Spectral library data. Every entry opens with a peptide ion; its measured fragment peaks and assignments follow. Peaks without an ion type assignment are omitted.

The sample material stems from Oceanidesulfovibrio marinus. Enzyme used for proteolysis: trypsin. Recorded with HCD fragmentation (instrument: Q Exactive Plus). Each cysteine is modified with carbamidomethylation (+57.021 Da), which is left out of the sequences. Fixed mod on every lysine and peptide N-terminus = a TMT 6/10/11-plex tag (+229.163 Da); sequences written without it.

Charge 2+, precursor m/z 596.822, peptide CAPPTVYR
136.075:100%(imm Y) 158.092:12%(y1-NH3) 175.119:56%(y1) 230.170:53%(cleaved tag)
321.155:18%(y2-NH3) 390.200:26%(b1) 461.237:30%(b2) 732.402:19%(y6)
756.392:10%(b5) 855.459:14%(b6)
Chance of being right: 0.99

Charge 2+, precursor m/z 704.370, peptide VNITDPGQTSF
101.071:7%(imm Q) 120.081:15%(imm F) 155.081:5%(int PG) 161.092:8%(int TS-CO)
166.086:16%(y1) 171.076:6%(int TS-H2O) 189.087:20%(int TS) 212.103:5%(int QT-H2O)
213.087:5%(int DP) 230.113:4%(int QT) 230.170:17%(cleaved tag) 253.118:15%(y2)
283.139:28%(int PGQ) 329.238:9%(b1) 384.187:7%(int PGQT) 443.281:6%(b2)
528.369:4%(a3) 556.364:9%(b3) 636.297:7%(y6) 657.413:13%(b4)
754.427:4%(b5-H2O) 772.439:100%(b5) 926.513:9%(b7) 1026.574:4%(a8)
1054.571:10%(b8)
Chance of being right: 0.99

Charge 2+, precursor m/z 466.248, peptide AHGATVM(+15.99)
110.072:17%(imm H) 166.053:100%(y1) 201.124:13%(y2-CH4SO) 230.170:16%(cleaved tag)
265.121:22%(y2) 283.666:31%(b4++) 301.207:9%(b1) 325.184:84%(b5-H2O++)
334.189:36%(b5++) 374.718:8%(b6-H2O++) 438.267:10%(b2) 457.244:17%(precursor-H2O++)
495.286:12%(b3) 566.324:27%(b4) 649.362:18%(b5-H2O) 667.371:30%(b5)
766.438:7%(b6)
Chance of being right: 0.99

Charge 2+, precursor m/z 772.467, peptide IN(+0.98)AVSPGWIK
230.170:100%(cleaved tag) 343.253:19%(b1) 376.275:99%(y1) 458.280:41%(b2)
529.318:21%(b3) 628.390:23%(b4) 715.418:26%(b5) 829.512:34%(y5)
916.544:21%(y6)
Chance of being right: 0.99